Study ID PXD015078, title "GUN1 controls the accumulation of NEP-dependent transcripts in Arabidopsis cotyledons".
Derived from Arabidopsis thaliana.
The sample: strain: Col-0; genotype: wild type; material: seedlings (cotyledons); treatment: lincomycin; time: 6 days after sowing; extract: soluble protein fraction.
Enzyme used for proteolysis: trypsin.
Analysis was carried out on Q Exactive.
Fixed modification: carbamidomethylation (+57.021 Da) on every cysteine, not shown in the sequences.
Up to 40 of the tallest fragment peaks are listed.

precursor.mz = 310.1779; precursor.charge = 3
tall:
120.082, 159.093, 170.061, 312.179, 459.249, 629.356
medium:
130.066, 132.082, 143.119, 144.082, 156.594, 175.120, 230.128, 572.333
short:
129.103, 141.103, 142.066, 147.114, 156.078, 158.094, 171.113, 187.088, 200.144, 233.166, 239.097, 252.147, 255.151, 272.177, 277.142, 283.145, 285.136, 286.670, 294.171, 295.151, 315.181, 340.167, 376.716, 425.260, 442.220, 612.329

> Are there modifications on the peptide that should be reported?
Nope.

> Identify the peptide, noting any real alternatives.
{"WLGLFHR": "very high"}

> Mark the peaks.
F immonium = 120.082, internal LG-CO = 143.119, y2^2+ = 156.594, y1-NH3 = 158.094, W immonium = 159.093, internal LG = 171.113, y1 = 175.120, y3^2+ = 230.128, a2 = 272.177, internal FH = 285.136, y4^2+ = 286.670, y2-H2O = 294.171, y2-NH3 = 295.151, y2 = 312.179, y5^2+ = 315.181, y3-NH3 = 442.220, y3 = 459.249, y4 = 572.333, y5-NH3 = 612.329, y5 = 629.356

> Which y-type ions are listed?
y1, y2, y3, y4 and y5.

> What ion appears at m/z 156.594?
What appears at m/z 156.594 is y2^2+, namely the last 2 residues (HR), charge 2+.

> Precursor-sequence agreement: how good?
m/z calculated: 310.1766. Resulting error: +4.3 ppm.